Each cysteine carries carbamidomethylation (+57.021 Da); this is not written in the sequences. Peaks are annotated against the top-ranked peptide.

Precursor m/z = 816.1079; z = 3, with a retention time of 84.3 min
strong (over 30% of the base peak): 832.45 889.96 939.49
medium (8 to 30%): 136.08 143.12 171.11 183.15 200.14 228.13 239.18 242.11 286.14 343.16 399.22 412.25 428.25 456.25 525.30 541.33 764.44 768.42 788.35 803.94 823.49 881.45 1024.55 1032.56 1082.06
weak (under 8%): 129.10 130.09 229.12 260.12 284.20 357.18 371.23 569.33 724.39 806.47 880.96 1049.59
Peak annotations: y7 (823.49), y7^2 (412.25), y9 (1049.59), y9^2 (525.30), y15^2 (768.42), y16^2 (803.94), y17^2 (832.45), y18^2 (889.96), y19^2 (939.49), y21^2 (1024.55), y22^2 (1082.06), b2 (171.11), b3 (284.20), b4 (399.22), b5 (456.25), b6 (569.33), y7-17 (806.47), y9-17 (1032.56), y14-17^2 (724.39), y18-18^2 (880.96), y18-17^2 (881.45), a2 (143.12), a4 (371.23), a5 (428.25), a6 (541.33), int. LD (229.12), int. LDG (286.14), int. VN(deam)GA (343.16)
Top hit: GLLDGLVN(deam)GAASSAGIPEPPRLQGR - 90%
Mods: deamidation on N8 | Formula: C105H176N32O35 | Calculated mass: 2445.2976 Da | Explained intensity: 82% | Backbone bonds with an ion: 11 of 24 | Protein match: Synaptopodin 2-like protein (SYNPO2L, Q9H987) | Position in protein: 733-757 | Measured neutral mass: 2445.302 Da | Order not fixed by the main ion series: G1-L2, A11-I16, P17-E18, P19-R25

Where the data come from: Material from Homo sapiens was analysed. Recorded for this sample: clinical group: histologically normal; time: fetal; material: heart; extract: basic reversed-phase peptide fractionation; method: basic reversed-phase fractionation, LTQ Orbitrap Elite; fraction: 22. The enzyme used for digestion was trypsin. Method used for fragmentation: HCD.